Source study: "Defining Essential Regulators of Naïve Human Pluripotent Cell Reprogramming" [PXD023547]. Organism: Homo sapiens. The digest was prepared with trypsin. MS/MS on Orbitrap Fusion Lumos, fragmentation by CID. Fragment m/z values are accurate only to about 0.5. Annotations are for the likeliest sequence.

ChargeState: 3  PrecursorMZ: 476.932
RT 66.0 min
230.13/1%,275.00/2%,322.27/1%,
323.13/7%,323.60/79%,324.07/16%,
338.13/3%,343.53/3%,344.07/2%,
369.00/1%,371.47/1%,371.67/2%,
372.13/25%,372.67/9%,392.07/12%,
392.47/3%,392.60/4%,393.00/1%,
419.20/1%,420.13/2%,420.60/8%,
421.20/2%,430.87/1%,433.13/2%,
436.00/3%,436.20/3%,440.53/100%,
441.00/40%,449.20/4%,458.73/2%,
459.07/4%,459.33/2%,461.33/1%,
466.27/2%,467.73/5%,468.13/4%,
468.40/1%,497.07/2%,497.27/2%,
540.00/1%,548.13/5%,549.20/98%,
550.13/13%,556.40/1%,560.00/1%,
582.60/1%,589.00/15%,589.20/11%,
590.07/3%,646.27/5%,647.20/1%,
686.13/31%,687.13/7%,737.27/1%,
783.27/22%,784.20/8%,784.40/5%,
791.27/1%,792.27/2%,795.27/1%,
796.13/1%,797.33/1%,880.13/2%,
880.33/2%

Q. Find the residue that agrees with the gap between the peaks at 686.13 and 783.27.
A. Difference 97.14, in line with proline (P) (residue mass 97.05).

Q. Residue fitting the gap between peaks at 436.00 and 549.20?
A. gap=113.20; residue=leucine or isoleucine (L/I); residue mass=113.08

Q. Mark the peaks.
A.
mz,ion
589.00,y4
686.13,y5 +P
343.53,y5(2+)
783.27,y6 +P
392.07,y6(2+)
440.53,y7(2+) +P
436.00,b1 +[TMTpro]-M
549.20,b2 +L
646.27,b3 +P
323.60,b3(2+)
372.13,b4(2+) +P
420.60,b5(2+) +P
550.13,b2 isotope
647.20,b3 isotope
687.13,y5 isotope
784.20,y6 isotope

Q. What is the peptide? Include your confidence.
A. [TMTpro]-MLPPPPMWR
Confidence: confident, 99%